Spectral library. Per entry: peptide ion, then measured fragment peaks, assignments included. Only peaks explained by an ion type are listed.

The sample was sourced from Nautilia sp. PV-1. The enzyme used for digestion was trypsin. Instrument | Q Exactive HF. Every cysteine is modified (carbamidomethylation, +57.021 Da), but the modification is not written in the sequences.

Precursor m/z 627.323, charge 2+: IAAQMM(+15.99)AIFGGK
(101.071;12) (Imm-Q)
(115.087;8) (internal AA-CO)
(129.102;11) (y1-H2O)
(143.081;8) (internal AA)
(147.113;10) (y1)
(157.133;65) (a2)
(185.128;100) (b2)
(200.103;32) (internal AQ)
(204.134;12) (y2)
(256.165;16) (b3)
(261.155;48) (y3)
(271.140;15) (internal AAQ)
(350.120;8) (internal MM(+15.99)A)
(384.224;6) (b4)
(408.223;84) (y4)
(435.714;7) (y8++)
(521.307;19) (y5)
(592.344;35) (y6)
(675.381;23) (y7-CH4SO)
(739.378;35) (y7)
(806.421;47) (y8-CH4SO)
(870.419;69) (y8)
(934.481;11) (y9-CH4SO)
(981.455;16) (y9-NH3)
(998.475;18) (y9)
(1005.514;29) (y10-CH4SO)
(1069.514;30) (y10)
(1076.552;15) (y11-CH4SO)
(1140.551;22) (y11)
Confidence in the match: secure